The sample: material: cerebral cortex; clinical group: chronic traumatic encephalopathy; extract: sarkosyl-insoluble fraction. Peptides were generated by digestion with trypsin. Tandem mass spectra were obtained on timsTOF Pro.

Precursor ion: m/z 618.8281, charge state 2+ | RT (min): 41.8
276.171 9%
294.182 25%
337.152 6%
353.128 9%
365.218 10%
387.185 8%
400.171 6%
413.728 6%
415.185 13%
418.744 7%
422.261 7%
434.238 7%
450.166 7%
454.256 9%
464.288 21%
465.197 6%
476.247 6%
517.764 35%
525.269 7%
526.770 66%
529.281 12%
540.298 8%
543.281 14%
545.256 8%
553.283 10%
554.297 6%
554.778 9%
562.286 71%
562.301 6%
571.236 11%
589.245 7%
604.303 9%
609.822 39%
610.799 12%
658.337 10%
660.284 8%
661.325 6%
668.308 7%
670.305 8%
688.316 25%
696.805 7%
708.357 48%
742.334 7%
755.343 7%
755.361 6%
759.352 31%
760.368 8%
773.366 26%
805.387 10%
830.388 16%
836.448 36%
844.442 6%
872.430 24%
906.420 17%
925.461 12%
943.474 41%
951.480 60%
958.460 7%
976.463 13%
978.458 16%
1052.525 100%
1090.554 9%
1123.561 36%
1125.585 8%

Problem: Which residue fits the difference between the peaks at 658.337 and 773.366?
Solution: Gap of 115.029 observed, consistent with residue mass 115.027 for aspartate (D).

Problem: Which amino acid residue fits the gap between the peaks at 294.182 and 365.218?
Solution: A gap of 71.036 fits alanine (A), residue mass 71.037.

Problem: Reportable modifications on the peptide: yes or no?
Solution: No modifications to list.

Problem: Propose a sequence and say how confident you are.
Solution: IATDKEDVAFK - very strong, 99%

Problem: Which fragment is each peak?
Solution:
mz,ion
276.171,y2-H2O
294.182,y2
365.218,y3
387.185,b7 2+
415.185,int EDVA
464.288,y4
476.247,y8 2+
517.764,y9-H2O 2+
526.770,y9 2+
553.283,y10-H2O 2+
562.286,y10 2+
609.822,precursor-H2O 2+
658.337,b6
708.357,y6
755.361,b7-H2O
773.366,b7
836.448,y7
844.442,a8
872.430,b8
925.461,b9-H2O
943.474,b9
951.480,y8
1052.525,y9
1090.554,b10
1123.561,y10

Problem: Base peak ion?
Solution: m/z 1052.525 is assigned as y9, that is, the last 9 residues (TDKEDVAFK), charge 1+.